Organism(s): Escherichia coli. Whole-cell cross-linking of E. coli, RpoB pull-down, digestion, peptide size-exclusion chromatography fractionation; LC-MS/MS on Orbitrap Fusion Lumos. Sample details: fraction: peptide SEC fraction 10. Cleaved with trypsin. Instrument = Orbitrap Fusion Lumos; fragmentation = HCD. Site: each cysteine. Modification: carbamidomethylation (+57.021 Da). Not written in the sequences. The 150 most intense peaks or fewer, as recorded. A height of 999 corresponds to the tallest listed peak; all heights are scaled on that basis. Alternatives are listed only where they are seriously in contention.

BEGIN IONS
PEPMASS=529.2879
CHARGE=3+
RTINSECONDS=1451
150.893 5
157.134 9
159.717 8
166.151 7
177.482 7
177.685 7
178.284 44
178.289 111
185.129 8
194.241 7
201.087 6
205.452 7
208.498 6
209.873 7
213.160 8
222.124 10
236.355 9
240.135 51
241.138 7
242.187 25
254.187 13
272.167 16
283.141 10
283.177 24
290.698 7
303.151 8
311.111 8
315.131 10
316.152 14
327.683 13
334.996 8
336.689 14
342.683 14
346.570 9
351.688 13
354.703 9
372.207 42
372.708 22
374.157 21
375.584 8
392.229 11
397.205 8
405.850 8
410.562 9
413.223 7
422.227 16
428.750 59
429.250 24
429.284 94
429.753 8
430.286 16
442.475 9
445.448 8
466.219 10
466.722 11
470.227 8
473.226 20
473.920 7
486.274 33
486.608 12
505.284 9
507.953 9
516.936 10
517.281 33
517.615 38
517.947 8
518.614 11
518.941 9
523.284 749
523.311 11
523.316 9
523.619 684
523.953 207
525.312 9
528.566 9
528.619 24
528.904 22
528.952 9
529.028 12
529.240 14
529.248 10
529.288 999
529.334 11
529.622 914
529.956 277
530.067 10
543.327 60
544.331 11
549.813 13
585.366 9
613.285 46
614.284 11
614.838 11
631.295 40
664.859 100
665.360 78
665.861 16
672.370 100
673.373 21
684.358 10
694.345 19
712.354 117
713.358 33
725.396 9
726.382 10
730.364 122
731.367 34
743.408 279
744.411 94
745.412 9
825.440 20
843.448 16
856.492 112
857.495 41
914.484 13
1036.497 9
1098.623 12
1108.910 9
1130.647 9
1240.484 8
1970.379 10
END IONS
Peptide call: EKTEE[Methyl]VIAENPGKK [0.90]
Molecular formula: C68H116N18O25; Precursor error: +3.8 ppm; Intensity explained: 88%; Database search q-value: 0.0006; Taxon: Escherichia coli
Ion assignments:
internal-IA-CO: 157.134
internal-IA: 185.129
internal-AE: 201.087
internal-VI: 213.160
b2-H2O+: 240.135
b2-H2O+ iso1: 241.138
y5++: 272.167
internal-PGK: 283.177
internal-AEN: 315.131
b5++: 316.152
y6-H2O++: 327.683
y6++: 336.689
y7++: 372.207
y7++ iso1: 372.708
internal-TEE[Methyl]: 374.157
b7-H2O++: 413.223
b7++: 422.227
y8++: 428.750
y8++ iso1: 429.250
y4+: 429.284
y8++ iso2: 429.753
y4+ iso1: 430.286
b4-H2O+: 470.227
internal-TEE[Methyl]V: 473.226
y13+++: 486.274
y13+++ iso1: 486.608
parent-H2O+++: 523.284
parent-H2O+++ iso1: 523.619
parent-H2O+++ iso2: 523.953
parent+++: 529.288
parent+++ iso1: 529.622
parent+++ iso2: 529.956
y5+: 543.327
y5+ iso1: 544.331
y10++: 549.813
b5-H2O+: 613.285
b5-H2O+ iso1: 614.284
b5+: 631.295
y12++: 664.859
y12++ iso1: 665.360
y12++ iso2: 665.861
y6+: 672.370
y6+ iso1: 673.373
b6-H2O+: 712.354
b6-H2O+ iso1: 713.358
y7-H2O+: 725.396
y7-NH3+: 726.382
b6+: 730.364
b6+ iso1: 731.367
y7+: 743.408
y7+ iso1: 744.411
y7+ iso2: 745.412
b7-H2O+: 825.440
b7+: 843.448
y8+: 856.492
y8+ iso1: 857.495
b8+: 914.484
y10+: 1098.623